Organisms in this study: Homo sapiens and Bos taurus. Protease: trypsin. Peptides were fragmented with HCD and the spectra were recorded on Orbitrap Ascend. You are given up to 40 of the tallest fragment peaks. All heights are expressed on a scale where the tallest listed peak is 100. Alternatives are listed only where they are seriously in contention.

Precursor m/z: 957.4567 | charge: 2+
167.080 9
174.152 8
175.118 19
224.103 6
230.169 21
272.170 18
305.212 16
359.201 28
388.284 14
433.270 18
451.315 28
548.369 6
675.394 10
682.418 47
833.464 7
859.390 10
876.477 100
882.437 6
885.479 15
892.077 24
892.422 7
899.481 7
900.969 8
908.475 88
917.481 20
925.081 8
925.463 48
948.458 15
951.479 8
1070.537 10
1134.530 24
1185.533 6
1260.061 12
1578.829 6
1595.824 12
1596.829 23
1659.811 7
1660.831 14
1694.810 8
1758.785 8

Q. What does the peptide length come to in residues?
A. Length: 13 residues.

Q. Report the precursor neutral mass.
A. 1912.899 Da. Working: subtract the proton mass 1.00728 from the m/z, then multiply by 2.

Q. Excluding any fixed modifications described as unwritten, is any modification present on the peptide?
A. Yes. Reportable: a TMTpro tag on the N-terminus, oxidation on M4 and phosphorylation on S7.

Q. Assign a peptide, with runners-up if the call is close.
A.
  [TMTpro]-QLEM[Oxidation]ENS[Phospho]PLLSPR	confident, 99%

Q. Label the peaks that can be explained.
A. y1 = 175.118 | y2 = 272.170 | whole tag = 305.212 | y3 = 359.201 | b1 = 433.270 | b3 = 675.394 | y6 = 682.418 | precursor-H3PO4^2 = 908.475 | precursor-CH4SO^2 = 925.463 | precursor-H2O^2 = 948.458 | b7-H3PO4 = 1134.530

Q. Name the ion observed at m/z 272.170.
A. m/z 272.170 is labelled y2, which refers to the last 2 residues (PR), charge 1+.

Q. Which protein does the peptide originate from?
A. Band 4.1-like protein 5 (EPB41L5, Q9HCM4, Homo sapiens), residues 511 to 523.

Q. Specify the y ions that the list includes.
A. y1, y2, y3 and y6.

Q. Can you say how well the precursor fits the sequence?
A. The theoretical m/z is 957.4718, which gives an error of -15.8 ppm.